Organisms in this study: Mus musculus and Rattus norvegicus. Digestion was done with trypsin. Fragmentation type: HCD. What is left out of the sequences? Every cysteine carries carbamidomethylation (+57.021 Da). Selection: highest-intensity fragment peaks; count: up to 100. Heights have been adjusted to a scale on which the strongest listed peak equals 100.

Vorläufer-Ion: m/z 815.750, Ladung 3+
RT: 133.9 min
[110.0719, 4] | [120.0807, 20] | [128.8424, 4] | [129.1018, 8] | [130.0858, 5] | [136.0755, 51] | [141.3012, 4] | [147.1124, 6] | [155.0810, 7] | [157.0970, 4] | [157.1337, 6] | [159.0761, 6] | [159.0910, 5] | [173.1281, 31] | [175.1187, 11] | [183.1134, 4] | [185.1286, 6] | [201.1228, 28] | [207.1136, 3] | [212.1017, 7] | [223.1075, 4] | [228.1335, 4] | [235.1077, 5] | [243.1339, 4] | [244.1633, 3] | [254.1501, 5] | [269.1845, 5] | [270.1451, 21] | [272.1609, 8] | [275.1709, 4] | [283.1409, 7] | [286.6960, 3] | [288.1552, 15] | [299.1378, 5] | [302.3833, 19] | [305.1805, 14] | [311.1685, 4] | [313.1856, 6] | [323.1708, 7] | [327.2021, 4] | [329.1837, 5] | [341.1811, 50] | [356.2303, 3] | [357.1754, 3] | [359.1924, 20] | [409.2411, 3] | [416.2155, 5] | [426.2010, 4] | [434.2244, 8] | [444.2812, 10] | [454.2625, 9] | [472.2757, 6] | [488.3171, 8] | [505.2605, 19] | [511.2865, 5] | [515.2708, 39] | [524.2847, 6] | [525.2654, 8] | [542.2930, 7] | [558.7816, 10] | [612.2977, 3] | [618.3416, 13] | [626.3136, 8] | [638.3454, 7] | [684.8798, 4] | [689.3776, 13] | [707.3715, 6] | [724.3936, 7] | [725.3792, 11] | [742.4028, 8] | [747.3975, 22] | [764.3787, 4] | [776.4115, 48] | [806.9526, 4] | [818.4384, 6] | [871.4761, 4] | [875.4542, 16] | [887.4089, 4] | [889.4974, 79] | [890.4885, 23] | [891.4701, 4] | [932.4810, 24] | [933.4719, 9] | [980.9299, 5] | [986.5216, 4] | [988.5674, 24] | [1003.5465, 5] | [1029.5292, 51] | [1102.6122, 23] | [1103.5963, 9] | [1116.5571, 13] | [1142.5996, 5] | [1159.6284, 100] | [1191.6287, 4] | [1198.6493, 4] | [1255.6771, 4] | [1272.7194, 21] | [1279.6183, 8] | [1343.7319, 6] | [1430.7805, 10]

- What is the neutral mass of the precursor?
  It is 2444.228 Da, since (m/z − 1.00728) × 3 gives that value.

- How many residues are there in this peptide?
  Length: 23 residues.

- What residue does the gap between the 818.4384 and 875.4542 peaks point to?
  The observed gap, 57.0158, agrees with the residue mass of glycine (G), 57.0215.

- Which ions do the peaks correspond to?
  120.08 [immonium F], 136.08 [immonium Y], 175.12 [y1], 207.11 [a2], 212.10 [internal-PGG], 235.11 [b2], 270.15 [internal-SLS-H2O], 283.14 [internal-PGGA], 288.16 [internal-SLS], 299.14 [internal-SPGG], 327.20 [internal-NVL], 357.18 [internal-LEN], 488.32 [y4], 515.27 [y11²⁺], 558.78 [y12²⁺], 747.40 [y7], 818.44 [y8], 875.45 [y9], 932.48 [y10], 933.47 [y10+i], 986.52 [b9-NH3], 1003.55 [b9], 1029.53 [y11], 1116.56 [y12], 1279.62 [y13]

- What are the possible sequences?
  FSLSLENVLYYSPGGAGSDTLVR
Certainty: firm

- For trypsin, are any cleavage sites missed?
  No missed cleavages.